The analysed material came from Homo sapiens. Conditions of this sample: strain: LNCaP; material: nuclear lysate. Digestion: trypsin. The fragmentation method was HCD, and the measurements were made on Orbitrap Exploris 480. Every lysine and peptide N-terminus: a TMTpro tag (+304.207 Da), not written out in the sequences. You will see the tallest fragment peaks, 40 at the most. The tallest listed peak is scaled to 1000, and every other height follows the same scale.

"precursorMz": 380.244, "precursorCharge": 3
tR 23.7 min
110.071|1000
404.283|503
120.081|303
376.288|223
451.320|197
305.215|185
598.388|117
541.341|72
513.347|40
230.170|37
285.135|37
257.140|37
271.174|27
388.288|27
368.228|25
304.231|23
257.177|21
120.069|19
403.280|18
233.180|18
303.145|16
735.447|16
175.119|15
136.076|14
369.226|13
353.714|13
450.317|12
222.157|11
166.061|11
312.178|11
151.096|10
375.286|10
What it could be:
* VHARPVR (70%)
* other (30%)
Observed mass: 1137.710 Da
Fragment assignments: 110.071 (Imm-H); 175.119 (y1); 271.174 (b2++); 305.215 (intact tag); 376.288 (a1); 404.283 (b1); 513.347 (a2); 541.341 (b2)